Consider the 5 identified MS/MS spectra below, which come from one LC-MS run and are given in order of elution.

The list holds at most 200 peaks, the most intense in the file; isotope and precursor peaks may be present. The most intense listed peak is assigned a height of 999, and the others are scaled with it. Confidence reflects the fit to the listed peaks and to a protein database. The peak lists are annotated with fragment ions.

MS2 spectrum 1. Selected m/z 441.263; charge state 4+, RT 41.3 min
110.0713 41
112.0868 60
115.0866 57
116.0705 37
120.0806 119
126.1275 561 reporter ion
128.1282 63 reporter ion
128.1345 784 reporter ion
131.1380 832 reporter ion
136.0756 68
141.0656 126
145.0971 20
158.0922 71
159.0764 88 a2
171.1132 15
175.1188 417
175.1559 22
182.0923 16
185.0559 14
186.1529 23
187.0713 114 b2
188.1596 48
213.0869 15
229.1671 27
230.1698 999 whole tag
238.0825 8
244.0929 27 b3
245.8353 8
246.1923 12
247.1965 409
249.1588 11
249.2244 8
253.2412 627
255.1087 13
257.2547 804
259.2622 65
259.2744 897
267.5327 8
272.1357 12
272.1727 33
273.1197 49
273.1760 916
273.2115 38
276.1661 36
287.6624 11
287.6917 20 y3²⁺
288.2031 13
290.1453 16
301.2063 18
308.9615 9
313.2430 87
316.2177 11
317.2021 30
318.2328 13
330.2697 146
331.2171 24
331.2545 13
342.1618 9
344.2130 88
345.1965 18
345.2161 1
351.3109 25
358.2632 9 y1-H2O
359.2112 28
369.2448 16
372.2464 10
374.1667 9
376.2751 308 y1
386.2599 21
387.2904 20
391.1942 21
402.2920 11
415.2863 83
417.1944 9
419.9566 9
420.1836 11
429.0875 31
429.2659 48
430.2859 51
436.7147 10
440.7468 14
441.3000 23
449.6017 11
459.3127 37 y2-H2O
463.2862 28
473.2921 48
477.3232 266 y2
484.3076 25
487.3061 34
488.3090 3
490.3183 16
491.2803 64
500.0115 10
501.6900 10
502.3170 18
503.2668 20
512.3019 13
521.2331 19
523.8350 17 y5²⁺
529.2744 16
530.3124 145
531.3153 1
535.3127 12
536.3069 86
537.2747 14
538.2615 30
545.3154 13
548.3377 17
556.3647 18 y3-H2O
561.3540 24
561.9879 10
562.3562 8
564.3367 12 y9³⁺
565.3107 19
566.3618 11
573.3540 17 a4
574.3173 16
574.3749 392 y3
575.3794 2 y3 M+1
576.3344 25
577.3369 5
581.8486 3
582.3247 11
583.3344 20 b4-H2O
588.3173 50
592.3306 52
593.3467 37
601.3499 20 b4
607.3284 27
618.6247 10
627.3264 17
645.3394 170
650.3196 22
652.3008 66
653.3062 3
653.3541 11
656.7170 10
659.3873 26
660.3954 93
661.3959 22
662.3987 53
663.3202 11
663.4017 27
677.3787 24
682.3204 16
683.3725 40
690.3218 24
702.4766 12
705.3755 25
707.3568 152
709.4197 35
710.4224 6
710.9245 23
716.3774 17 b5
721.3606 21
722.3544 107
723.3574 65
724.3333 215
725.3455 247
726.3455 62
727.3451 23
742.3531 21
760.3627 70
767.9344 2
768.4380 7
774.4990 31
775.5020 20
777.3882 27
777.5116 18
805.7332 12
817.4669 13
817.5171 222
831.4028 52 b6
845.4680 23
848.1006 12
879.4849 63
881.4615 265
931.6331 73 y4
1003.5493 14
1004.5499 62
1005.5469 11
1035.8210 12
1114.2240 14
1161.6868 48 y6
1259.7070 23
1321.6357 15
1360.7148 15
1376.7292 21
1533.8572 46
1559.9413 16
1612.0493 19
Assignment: ADGK[+229.1629]DDK[+229.1629]PTK[+229.1629]
ID confidence: good, 90%
Chemical formula: C68[13C]12H135N16[15N]3O24; Calculated monoisotopic mass: 1761.0241 Da; Taxon: Mytilus galloprovincialis; Neutral mass: 1761.023 Da; Order not shown by the fragments: none

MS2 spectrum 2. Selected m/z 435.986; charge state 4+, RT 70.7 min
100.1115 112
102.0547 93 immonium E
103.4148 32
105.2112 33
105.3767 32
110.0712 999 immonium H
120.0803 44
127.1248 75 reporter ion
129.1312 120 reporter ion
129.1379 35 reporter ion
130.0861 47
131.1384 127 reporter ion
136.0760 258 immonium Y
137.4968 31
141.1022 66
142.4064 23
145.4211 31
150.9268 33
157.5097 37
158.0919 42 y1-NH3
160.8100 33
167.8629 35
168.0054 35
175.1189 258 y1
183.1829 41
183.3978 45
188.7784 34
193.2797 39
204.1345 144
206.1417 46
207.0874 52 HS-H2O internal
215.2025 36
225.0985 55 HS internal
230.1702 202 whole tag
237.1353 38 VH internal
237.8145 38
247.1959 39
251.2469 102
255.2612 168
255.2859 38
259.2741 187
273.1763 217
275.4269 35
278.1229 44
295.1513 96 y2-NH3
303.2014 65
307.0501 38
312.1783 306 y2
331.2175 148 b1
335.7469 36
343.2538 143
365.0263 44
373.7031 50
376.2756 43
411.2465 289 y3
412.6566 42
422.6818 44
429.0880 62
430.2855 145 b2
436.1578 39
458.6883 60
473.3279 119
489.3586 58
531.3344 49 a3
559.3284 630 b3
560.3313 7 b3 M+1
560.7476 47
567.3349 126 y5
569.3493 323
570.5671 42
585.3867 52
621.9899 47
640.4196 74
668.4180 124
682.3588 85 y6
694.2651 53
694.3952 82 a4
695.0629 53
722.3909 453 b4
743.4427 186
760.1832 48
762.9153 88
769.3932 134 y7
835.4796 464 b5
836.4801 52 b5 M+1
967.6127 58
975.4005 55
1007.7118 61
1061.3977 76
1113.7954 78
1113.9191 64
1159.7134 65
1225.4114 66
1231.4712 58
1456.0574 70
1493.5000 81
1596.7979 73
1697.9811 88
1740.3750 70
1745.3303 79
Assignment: [+229.1629]-TVEYLHSN[+0.9840]GVVHR
ID confidence: good, 90%
Chemical formula: C74[13C]4H122N21[15N]O23; Calculated monoisotopic mass: 1739.9158 Da; Taxon: Mytilus galloprovincialis; Neutral mass: 1739.915 Da; Order not shown by the fragments: G9-V10

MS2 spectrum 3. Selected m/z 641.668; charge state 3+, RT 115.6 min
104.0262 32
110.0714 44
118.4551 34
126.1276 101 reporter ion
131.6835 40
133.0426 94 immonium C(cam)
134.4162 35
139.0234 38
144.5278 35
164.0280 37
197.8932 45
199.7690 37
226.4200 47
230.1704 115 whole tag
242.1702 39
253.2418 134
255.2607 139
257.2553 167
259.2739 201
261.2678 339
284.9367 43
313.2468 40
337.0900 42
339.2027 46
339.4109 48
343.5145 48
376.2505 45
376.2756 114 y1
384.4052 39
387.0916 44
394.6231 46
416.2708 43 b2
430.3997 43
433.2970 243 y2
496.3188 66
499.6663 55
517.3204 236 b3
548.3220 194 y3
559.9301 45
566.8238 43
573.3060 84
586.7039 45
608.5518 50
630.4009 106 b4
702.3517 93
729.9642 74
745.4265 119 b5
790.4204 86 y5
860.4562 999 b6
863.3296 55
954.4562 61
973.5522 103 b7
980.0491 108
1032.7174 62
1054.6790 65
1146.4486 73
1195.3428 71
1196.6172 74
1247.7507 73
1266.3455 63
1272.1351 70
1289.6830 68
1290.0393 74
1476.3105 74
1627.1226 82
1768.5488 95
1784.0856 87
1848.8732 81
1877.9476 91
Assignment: [+229.1629]-SVTIDDIC[+57.0215]NQN[+0.9840]GK[+229.1629]
ID confidence: good, 90%
Chemical formula: C74[13C]8H137N19[15N]2O29S; Calculated monoisotopic mass: 1921.9821 Da; Taxon: Mytilus galloprovincialis; Neutral mass: 1921.982 Da; Order not shown by the fragments: S1-V2, N9-Q10

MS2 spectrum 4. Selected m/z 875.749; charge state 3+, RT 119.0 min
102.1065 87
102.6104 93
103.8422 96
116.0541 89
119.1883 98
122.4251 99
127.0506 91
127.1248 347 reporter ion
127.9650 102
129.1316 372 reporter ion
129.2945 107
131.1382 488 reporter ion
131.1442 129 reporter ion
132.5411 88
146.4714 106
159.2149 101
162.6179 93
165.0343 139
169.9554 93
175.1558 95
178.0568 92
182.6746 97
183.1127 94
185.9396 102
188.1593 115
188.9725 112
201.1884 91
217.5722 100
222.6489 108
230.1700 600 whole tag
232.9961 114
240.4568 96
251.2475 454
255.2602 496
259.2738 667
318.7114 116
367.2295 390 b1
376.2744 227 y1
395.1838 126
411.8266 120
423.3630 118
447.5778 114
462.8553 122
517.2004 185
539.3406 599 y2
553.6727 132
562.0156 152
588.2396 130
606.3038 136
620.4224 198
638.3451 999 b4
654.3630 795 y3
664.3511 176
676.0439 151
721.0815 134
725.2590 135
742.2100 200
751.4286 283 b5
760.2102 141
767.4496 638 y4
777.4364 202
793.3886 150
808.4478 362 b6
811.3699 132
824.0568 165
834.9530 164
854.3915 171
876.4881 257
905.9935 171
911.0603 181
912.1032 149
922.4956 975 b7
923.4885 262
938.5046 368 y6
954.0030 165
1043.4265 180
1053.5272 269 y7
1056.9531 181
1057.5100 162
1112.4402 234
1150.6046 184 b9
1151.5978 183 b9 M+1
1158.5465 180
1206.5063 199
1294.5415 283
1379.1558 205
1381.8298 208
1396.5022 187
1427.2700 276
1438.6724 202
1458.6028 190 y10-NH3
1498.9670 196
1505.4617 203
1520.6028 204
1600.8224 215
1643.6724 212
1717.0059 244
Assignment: [+229.1629]-HVGDLGNIDC[+57.0215]DM[+15.9949]N[+0.9840]GNIDYK[+229.1629]
ID confidence: good, 90%
Chemical formula: C104[13C]8H175N27[15N]2O39S2; Calculated monoisotopic mass: 2624.2252 Da; Neutral mass: 2624.225 Da; Order not shown by the fragments: V2-D4, I8-D9, C10-M12, G14-N15

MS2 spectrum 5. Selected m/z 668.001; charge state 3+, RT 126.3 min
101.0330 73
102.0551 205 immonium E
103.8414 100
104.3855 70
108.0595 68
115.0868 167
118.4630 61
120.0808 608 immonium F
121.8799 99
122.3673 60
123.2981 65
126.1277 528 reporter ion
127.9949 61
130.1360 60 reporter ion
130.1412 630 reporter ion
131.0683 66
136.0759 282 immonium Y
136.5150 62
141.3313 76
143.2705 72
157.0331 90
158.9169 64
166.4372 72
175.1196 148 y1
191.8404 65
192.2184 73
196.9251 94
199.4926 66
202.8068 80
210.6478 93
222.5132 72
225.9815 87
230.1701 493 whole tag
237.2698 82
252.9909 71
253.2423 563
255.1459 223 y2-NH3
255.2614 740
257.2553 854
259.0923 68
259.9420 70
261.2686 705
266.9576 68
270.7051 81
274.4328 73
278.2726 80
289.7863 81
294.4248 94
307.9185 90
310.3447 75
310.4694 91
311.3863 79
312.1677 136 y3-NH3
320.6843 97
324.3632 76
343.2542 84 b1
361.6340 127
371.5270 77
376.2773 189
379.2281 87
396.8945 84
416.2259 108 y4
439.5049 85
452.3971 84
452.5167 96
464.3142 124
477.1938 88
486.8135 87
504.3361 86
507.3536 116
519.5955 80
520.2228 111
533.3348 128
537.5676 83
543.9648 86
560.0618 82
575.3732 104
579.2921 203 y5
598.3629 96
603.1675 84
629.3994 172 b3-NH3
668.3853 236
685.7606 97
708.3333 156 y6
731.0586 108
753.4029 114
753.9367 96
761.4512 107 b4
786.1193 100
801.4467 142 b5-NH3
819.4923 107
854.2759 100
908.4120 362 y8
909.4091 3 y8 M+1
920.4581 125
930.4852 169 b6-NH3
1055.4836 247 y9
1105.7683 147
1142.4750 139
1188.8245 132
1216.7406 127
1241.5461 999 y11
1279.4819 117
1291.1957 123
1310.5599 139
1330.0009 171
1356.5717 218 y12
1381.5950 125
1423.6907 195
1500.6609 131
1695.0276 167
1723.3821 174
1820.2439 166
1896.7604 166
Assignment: [+229.1629]-IFRN[+0.9840]GEFAEEYSGPR
ID confidence: firm, 99%
Chemical formula: C87[13C]4H133N22[15N]O28; Calculated monoisotopic mass: 2000.9795 Da; Taxon: Mytilus galloprovincialis; Neutral mass: 2000.981 Da; Order not shown by the fragments: F2-R3, G5-E6, A8-E9, S12-P14

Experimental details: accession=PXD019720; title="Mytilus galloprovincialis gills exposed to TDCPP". The specimen is from Mytilus galloprovincialis. Sample conditions: run type: fraction series; material: gills; mixed conditions: control, solvent control (acetone) and TDCPP 10 µg/L at 7 and 28 days; extract: high pH reversed-phase peptide fraction; fraction: fraction 3. Proteolysis was carried out with trypsin. Acquisition instrument: LTQ Orbitrap Elite.